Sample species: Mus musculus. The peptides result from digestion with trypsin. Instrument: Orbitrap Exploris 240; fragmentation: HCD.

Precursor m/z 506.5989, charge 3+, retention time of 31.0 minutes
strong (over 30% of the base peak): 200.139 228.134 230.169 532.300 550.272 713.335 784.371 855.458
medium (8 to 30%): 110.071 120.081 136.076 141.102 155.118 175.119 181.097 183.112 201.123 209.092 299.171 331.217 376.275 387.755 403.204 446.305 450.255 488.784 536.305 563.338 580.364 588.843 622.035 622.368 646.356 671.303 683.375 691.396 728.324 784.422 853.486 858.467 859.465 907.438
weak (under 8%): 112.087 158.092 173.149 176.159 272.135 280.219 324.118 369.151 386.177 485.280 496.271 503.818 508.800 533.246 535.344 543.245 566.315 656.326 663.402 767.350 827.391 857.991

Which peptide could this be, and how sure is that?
{"[+229.1629]-YGLQVGGAAC[+57.0215]HR": "99%"}

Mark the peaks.
110.071 [H immonium] | 112.087 [R-NH3 immonium] | 136.076 [Y immonium] | 158.092 [y1-NH3+] | 175.119 [y1+] | 230.169 [tag ion] | 450.255 [b2+] | 535.344 [a3+] | 543.245 [y4+] | 563.338 [b3+] | 663.402 [a4+] | 671.303 [y6+] | 691.396 [b4+] | 728.324 [y7+] | 827.391 [y8+]

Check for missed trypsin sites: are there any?
Zero.